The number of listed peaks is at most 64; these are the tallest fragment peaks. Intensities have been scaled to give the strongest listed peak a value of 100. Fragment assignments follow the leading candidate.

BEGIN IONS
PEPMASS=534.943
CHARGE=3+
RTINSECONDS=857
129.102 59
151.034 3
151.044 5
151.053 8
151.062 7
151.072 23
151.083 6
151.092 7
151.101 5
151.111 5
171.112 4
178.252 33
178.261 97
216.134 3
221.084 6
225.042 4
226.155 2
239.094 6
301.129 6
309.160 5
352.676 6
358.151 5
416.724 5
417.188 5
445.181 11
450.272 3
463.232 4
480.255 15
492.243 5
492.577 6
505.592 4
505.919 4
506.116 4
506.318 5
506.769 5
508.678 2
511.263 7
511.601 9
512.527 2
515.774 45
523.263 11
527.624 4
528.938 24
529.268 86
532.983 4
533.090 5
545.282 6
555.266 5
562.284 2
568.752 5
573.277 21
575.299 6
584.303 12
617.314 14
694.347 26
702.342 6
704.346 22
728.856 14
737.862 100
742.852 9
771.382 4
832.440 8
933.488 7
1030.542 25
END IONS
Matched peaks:
216.134	b2
301.129	int(YH)
309.160	y5(2+)
352.676	y6(2+)
358.151	int(GYH)
416.724	y7(2+)
445.181	int(SGYH)
463.232	y4-NH3
480.255	y4
492.243	y13(3+)
492.577	y13(3+)+i
506.769	y9-H2O(2+)
515.774	y9(2+)
528.938	p-H2O(3+)
529.268	p-NH3(3+)
545.282	a5
555.266	b5-H2O
562.284	b10(2+)
573.277	b5
575.299	y10-H2O(2+)
584.303	y10(2+)
617.314	y5
694.347	y12(2+)
704.346	y6
728.856	y13-H2O(2+)
737.862	y13(2+)
771.382	b7
832.440	y7
933.488	y8
1030.542	y9
Interpretation: KSGYHPTKSHSFRA
How sure: near certain
PTMs: none
Monoisotopic mass: 1601.8063 Da
Share of listed intensity explained: 58%
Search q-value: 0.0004
Species: Homo sapiens
Stretches of unproven order: G3-Y4, S11-A14

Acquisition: The origin of the sample is Homo sapiens. Recorded for this sample: material: brain tumor tissue; clinical group: medulloblastoma; extract: HLA class II immunoprecipitation (Tü39 and L243). Sample preparation did not include digestion with a protease. The spectra come from Orbitrap Fusion Lumos, and fragmentation was by HCD.